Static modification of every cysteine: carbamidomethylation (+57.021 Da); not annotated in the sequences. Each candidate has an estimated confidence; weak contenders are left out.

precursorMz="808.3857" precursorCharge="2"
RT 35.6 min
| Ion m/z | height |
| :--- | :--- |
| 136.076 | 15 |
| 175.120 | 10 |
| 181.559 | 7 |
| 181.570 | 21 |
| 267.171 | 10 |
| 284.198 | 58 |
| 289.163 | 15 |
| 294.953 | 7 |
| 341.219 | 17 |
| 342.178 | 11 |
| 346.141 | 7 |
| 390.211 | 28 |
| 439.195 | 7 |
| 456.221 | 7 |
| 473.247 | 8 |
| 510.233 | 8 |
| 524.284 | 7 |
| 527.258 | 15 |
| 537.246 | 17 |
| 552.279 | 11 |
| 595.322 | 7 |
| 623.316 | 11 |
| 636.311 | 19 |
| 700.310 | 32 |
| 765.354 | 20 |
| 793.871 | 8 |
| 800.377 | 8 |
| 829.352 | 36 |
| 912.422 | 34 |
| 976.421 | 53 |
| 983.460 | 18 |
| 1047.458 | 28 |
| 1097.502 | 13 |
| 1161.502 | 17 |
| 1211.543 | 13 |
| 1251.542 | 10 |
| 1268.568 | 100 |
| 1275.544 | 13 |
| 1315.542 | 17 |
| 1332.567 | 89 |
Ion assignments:
175.120 → y1 +R
289.163 → y3 +GG
390.211 → y4 +T
537.246 → y5 +M(ox)
700.310 → y6 +Y
829.352 → y7 +E
976.421 → y8 +F
1047.458 → y9 +A
1161.502 → y10 +N
1275.544 → y11 +N
1332.567 → y12 +G
284.198 → b2 +IK(ac)
341.219 → b3 +G
473.247 → y5-CH4SO
636.311 → y6-CH4SO
765.354 → y7-CH4SO
912.422 → y8-CH4SO
983.460 → y9-CH4SO
1097.502 → y10-CH4SO
1211.543 → y11-CH4SO
1268.568 → y12-CH4SO
1315.542 → y12-NH3
267.171 → b2-NH3
552.279 → b5-NH3
623.316 → b6-NH3
342.178 → internal K(ac)GN
456.221 → internal K(ac)GNN
136.076 → imm Y
Top candidate: IK(ac)GNNAFEYM(ox)TGGR (99%)
Modified residues: acetylation on K2 and oxidation on M10
Chemical formula: C69H106N20O23S
Explained intensity: 86%
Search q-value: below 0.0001
Protein: Glutamate synthase [NADH] (GLT1, Q12680)
Protein positions: 1445-1458
Protein's organism: Saccharomyces cerevisiae

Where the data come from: Organism: Saccharomyces cerevisiae. Bead-beating lysis, reduction/alkylation, LysC digestion (or Sulfo-NHS acetylation plus trypsin for Lys variants), C18 stage-tip desalting; C18 nanoLC 95-min gradient, Orbitrap Eclipse data-dependent HCD MS/MS. Sample details: material: cells; medium: medium lacking leucine and uracil. Protein cleavage by trypsin. Spectra were recorded on Orbitrap Eclipse using HCD fragmentation.